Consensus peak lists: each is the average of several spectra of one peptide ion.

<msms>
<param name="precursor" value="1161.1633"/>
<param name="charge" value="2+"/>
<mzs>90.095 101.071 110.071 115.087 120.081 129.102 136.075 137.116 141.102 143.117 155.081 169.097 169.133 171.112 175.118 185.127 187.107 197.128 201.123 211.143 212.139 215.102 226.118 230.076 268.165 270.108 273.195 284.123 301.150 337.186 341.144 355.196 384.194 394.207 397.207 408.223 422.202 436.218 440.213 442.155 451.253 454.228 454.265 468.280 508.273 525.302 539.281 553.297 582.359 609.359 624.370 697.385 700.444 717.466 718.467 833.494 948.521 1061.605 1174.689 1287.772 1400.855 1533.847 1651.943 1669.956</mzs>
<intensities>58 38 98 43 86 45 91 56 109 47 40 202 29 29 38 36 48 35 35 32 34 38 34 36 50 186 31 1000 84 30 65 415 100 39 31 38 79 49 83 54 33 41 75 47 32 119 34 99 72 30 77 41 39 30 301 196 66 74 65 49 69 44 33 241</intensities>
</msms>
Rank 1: GLPADVVPGDILLLDDGR(+10.01)VQLK(+8.01)
Chance of being right: 0.99
Modified residues: a heavy SILAC label on R18 and a heavy SILAC label on K22
Explained intensity: 51%
Cleavages seen: 12 of 21
Protein match: Pyruvate kinase II (pykA, P21599)
Residues: 116-137
Organism: Escherichia coli
Explained peaks: 284.123: PAD internal, 718.467: y6, 1669.956: y15, 833.494: y7, 270.108: PGD internal, 525.302: a6, 553.297: b6, 1061.605: y9, 1400.855: y12, 948.521: y8, 1174.689: y10, 137.116: y1-H2O, 268.165: b3, 436.218: b5-H2O, 1287.772: y11, 143.117: a2, 454.228: b5, 101.071: imm. Q, 1651.943: y15-H2O, 397.207: LPAD internal, 609.359: PGDILL internal, 171.112: b2

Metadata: Sample: Escherichia coli. The experiment used HCD for fragmentation.